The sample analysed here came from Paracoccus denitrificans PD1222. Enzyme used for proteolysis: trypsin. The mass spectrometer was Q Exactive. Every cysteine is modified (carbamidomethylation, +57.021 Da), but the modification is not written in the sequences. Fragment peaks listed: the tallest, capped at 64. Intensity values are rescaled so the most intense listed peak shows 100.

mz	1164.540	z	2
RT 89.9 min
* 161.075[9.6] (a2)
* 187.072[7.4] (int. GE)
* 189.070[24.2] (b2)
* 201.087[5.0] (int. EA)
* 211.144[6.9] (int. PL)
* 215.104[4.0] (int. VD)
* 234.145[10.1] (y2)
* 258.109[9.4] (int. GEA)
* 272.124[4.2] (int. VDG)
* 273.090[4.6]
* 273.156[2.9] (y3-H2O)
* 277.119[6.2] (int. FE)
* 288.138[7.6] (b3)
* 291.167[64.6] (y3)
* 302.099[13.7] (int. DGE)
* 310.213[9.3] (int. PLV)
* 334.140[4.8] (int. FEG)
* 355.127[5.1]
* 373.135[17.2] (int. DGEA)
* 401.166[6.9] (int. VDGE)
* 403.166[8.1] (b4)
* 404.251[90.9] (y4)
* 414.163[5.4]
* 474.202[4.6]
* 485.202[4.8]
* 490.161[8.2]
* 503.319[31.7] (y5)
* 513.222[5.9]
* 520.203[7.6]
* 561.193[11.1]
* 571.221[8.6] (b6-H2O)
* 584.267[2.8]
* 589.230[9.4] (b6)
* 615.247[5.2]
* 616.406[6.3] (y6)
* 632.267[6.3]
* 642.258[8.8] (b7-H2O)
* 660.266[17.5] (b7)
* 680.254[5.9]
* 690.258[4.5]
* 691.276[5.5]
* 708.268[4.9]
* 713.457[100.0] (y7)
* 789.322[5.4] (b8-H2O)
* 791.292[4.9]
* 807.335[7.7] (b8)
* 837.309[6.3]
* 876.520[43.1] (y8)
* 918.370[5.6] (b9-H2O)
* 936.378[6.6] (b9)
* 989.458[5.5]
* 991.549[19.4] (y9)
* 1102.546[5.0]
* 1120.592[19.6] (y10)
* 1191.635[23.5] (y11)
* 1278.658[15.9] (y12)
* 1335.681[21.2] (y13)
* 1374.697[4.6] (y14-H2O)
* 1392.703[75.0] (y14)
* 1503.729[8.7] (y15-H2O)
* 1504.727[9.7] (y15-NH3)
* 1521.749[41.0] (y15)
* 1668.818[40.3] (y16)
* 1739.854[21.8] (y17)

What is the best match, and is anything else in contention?
1) GMVDGEAFEGGSAEDYPLVLGSK, 99%

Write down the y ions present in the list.
y2, y3, y4, y5, y6, y7, y8, y9, y10, y11, y12, y13, y14, y15, y16 and y17.

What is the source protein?
Trigger factor (tig, A1B0F4), residues 175 to 197.